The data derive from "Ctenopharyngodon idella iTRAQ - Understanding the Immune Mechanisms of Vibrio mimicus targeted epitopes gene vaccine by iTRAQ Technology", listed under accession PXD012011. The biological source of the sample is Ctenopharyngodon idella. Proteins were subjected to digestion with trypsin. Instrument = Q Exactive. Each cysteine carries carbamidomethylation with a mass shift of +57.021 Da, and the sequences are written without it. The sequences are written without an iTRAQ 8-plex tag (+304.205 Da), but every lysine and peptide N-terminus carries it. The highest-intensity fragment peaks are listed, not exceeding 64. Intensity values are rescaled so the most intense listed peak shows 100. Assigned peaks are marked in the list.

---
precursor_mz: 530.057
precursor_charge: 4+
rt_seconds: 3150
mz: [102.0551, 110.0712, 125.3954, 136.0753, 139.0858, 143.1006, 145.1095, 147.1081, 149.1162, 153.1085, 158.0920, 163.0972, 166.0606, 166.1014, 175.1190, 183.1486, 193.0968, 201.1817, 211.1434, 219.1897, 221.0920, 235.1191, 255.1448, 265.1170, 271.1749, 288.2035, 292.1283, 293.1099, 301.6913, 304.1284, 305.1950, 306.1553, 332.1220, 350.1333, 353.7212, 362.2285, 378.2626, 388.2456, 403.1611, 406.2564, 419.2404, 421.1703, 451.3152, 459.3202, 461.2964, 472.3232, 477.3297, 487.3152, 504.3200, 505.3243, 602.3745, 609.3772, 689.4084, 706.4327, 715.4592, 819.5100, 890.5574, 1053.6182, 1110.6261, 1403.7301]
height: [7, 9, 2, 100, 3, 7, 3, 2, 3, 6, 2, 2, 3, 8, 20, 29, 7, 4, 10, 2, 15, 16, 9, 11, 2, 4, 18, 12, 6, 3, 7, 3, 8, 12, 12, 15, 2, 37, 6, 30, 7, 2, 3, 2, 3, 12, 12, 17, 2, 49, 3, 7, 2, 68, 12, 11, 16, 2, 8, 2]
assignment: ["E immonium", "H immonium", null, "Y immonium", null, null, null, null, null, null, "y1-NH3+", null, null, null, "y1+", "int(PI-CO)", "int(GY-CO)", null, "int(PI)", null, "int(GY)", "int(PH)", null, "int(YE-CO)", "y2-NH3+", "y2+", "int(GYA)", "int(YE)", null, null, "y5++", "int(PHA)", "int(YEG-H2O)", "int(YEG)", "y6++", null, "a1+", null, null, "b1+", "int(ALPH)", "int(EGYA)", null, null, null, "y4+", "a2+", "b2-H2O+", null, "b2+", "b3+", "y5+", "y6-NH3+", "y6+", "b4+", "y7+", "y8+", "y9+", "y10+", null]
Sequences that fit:
- TVPIYEGYALPHAILR (very strong, 99%)
Modifications: only the fixed ones
Chemical formula: C93[13C]7H157N24[15N]O25
Explained intensity: 81%
Cleavages seen: 13 of 15
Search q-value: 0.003
Observed mass: 2116.199 Da
Residues whose order the peaks leave open: Y5-E6, A13-I14